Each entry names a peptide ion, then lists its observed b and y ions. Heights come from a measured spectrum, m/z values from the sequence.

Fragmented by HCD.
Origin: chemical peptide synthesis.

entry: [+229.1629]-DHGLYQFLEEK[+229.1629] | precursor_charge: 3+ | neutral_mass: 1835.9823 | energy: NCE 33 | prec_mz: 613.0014
peak_mz|Abundance %|assignment
241.632|5|b2(2+)
270.142|24|b3(2+)
317.684|1|y3(2+)
326.684|37|b4(2+)
345.197|6|b1
374.226|1|y4(2+)
376.276|33|y1
408.216|34|b5(2+)
472.245|100|b6(2+)
482.256|8|b2
505.318|45|y2
539.278|29|b3
545.780|23|b7(2+)
602.322|2|b8(2+)
634.361|70|y3
652.362|40|b4
747.445|33|y4
815.425|21|b5
894.513|18|y5
943.484|11|b6
1022.572|2|y6
1090.552|2|b7

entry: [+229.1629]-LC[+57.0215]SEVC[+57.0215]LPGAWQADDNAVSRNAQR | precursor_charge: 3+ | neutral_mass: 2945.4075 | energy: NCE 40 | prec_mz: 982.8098
peak_mz|Abundance %|assignment
175.119|50|y1
303.178|5|y2
322.683|3|y5(2+)
343.254|29|b1
374.215|9|y3
451.252|7|y8(2+)
488.258|15|y4
503.285|25|b2
508.273|69|y9(2+)
565.787|36|y10(2+)
590.317|15|b3
658.819|3|y12(2+)
719.360|100|b4
815.888|6|y14(2+)
818.428|73|b5
901.496|4|y8
928.443|24|y17(2+)
978.459|92|b6
984.985|4|y18(2+)
1015.539|17|y9
1065.001|5|y19(2+)
1091.543|49|b7
1114.535|10|y20(2+)
1130.566|14|y10
1245.617|10|b9
1302.588|5|y23(2+)
1316.654|10|b10

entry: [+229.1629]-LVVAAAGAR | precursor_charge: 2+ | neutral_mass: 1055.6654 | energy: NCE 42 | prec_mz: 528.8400
peak_mz|Abundance %|assignment
175.119|100|y1
246.156|7|y2
303.178|10|y3
343.254|89|b1
374.215|10|y4
442.323|57|b2
445.252|11|y5
516.289|21|y6
541.391|41|b3
612.428|51|b4
615.357|26|y7
683.465|35|b5
714.426|31|y8
754.502|10|b6
811.524|12|b7

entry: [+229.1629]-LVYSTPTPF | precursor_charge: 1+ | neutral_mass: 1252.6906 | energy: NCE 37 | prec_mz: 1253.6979
peak_mz|Abundance %|assignment
263.139|44|y2
343.254|98|b1
364.187|4|y3
442.323|100|b2
461.239|2|y4
605.386|69|b3
692.418|70|b4
793.466|24|b5
991.566|5|b7

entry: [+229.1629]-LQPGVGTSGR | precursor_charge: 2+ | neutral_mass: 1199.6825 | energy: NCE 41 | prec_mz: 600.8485
peak_mz|Abundance %|assignment
175.119|26|y1
232.140|7|y2
319.172|8|y3
343.254|87|b1
420.220|4|y4
471.313|93|b2
477.242|16|y5
576.310|5|y6
625.387|30|b4
633.331|13|y7
724.456|16|b5
730.384|100|y8
781.477|15|b6
858.443|27|y9
882.525|6|b7
969.557|4|b8

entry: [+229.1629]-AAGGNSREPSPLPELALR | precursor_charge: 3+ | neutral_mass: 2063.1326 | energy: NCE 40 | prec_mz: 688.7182
peak_mz|Abundance %|assignment
175.119|90|y1
288.203|8|y2
301.207|31|b1
349.713|7|y6(2+)
359.240|10|y3
372.244|20|b2
422.235|39|b7(2+)
429.266|14|b3
472.324|47|y4
486.287|22|b4
486.757|17|b8(2+)
535.283|3|b9(2+)
578.799|36|b10(2+)
600.330|34|b5
611.346|1|y11(2+)
627.325|7|b11(2+)
683.867|63|b12(2+)
687.362|22|b6
689.396|38|y12(2+)
698.420|68|y6
732.394|5|b13(2+)
732.912|6|y13(2+)
789.934|1|y14(2+)
796.915|67|b14(2+)
811.504|9|y7
843.463|2|b7
846.955|7|y16(2+)
853.457|17|b15(2+)
882.474|14|y17(2+)
888.976|12|b16(2+)
908.556|53|y8
945.518|11|b17(2+)
972.506|3|b8
995.588|17|y9
1092.641|100|y10
1156.591|3|b10
1221.684|21|y11
1366.728|5|b12
1592.823|3|b14
1705.907|4|b15